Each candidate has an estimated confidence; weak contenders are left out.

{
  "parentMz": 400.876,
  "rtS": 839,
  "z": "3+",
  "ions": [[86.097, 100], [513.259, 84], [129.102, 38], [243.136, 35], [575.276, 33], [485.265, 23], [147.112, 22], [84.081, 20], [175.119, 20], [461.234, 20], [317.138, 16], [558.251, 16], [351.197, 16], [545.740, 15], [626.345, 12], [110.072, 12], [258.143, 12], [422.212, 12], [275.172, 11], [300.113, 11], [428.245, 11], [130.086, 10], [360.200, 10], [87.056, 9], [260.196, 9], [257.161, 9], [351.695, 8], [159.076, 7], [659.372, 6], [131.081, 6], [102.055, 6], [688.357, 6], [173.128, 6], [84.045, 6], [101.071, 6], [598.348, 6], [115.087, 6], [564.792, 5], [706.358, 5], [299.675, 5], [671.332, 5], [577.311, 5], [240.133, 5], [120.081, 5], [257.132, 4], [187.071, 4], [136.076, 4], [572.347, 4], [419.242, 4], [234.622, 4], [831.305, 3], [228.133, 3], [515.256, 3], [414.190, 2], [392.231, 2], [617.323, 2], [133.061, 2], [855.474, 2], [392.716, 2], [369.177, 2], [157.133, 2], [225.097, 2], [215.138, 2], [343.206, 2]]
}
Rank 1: C[Carbamidomethyl]RPVLNGEQK - 99%
Mods: carbamidomethylation on C1
Theoretical neutral mass: 1199.6081 Da
Explained intensity: 67%
Cleavages seen: 7 of 9
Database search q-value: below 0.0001
Observed mass: 1199.606 Da
Order not fixed by the main ion series: C1-R2, G7-E8
Peak annotations: 86.097: imm. L/I, 513.259: b4, 129.102: y1-H2O, 575.276: y5, 485.265: a4, 147.112: y1, 84.081: imm. K-NH3, 461.234: y4, 317.138: b2, 558.251: y5-NH3, 626.345: b5, 258.143: y2-NH3, 275.172: y2, 300.113: b2-NH3, 130.086: y1-NH3, 87.056: imm. N, 257.161: y2-H2O, 159.076: internal GE-CO, 102.055: imm. E, 688.357: y6, 84.045: imm. E-H2O, 101.071: imm. Q, 598.348: a5, 671.332: y6-NH3, 257.132: b4++, 187.071: internal GE, 228.133: internal LN, 414.190: b3

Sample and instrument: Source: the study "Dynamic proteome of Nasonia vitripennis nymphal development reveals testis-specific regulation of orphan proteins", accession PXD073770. Sample organism: Nasonia vitripennis. Proteolysis was carried out with trypsin. Measurements were performed with Q Exactive HF as the instrument.